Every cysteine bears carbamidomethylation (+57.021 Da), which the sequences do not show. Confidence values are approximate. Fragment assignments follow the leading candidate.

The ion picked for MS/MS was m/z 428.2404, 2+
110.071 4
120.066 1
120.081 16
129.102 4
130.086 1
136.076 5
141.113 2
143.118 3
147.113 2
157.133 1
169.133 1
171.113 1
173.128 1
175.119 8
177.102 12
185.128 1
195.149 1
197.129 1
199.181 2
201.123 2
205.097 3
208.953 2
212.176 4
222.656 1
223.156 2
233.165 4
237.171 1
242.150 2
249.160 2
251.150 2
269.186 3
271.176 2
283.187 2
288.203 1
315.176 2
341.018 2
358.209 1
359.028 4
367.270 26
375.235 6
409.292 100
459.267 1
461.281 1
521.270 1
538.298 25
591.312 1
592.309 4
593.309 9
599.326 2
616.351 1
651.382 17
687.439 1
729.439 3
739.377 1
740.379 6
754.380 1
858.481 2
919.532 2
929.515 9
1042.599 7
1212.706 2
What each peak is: 175.119 is y1 +R, 288.203 is y2 +L, 375.235 is y3 +S, 538.298 is y4 +Y, 651.382 is y5 +I, 205.097 is b2 +GF, 271.176 is y2-NH3, 358.209 is y3-NH3, 521.270 is y4-NH3, 177.102 is a2, 120.081 is Imm-F, 136.076 is Imm-Y
Leading candidate: GFIYSLR (99%)
Mods: none | Calculated mass: 854.4650 Da | Share of listed intensity explained: 29% | Bonds covered: 5 of 6 | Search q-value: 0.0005 | Order not shown by the fragments: G1-F2

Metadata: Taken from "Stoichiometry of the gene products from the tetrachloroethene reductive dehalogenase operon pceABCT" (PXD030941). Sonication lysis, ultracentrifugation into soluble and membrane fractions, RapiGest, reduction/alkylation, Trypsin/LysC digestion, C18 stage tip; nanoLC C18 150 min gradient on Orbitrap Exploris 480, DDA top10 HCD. Protein cleavage by trypsin. The instrument was Orbitrap Exploris 480.